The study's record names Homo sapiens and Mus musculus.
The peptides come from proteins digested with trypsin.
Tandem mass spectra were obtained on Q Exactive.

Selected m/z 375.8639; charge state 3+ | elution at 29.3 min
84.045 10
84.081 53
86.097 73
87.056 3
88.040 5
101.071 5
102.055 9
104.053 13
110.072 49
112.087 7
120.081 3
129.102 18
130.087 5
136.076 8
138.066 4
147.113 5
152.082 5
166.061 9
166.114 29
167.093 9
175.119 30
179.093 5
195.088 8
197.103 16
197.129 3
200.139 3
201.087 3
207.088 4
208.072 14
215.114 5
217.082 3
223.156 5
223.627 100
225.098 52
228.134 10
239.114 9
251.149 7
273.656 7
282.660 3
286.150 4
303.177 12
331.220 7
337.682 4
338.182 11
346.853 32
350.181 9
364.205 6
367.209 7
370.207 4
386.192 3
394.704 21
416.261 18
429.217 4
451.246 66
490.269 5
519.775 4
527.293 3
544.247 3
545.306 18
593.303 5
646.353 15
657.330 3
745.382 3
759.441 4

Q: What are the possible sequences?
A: SHLNLDDRR 0.99

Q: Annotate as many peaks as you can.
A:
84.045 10 none
84.081 53 none
86.097 73 imm(L/I)
87.056 3 imm(N)
88.040 5 imm(D)
101.071 5 none
102.055 9 none
104.053 13 none
110.072 49 imm(H)
112.087 7 imm(R-NH3)
120.081 3 none
129.102 18 none
130.087 5 none
136.076 8 none
138.066 4 none
147.113 5 none
152.082 5 none
166.061 9 none
166.114 29 y2 2+
167.093 9 none
175.119 30 y1
179.093 5 none
195.088 8 none
197.103 16 a2
197.129 3 none
200.139 3 int. LN-CO
201.087 3 none
207.088 4 b2-H2O
208.072 14 none
215.114 5 y3-NH3 2+
217.082 3 none
223.156 5 int. HL-CO
223.627 100 y3 2+
225.098 52 b2
228.134 10 int. LN
239.114 9 none
251.149 7 int. HL
273.656 7 none
282.660 3 none
286.150 4 none
303.177 12 none
331.220 7 y2
337.682 4 y5 2+
338.182 11 b3
346.853 32 y8 3+
350.181 9 none
364.205 6 none
367.209 7 none
370.207 4 none
386.192 3 y6-NH3 2+
394.704 21 y6 2+
416.261 18 none
429.217 4 y3-NH3
451.246 66 y7 2+
490.269 5 none
519.775 4 y8 2+
527.293 3 none
544.247 3 y4-NH3
545.306 18 none
593.303 5 none
646.353 15 none
657.330 3 y5-NH3
745.382 3 none
759.441 4 none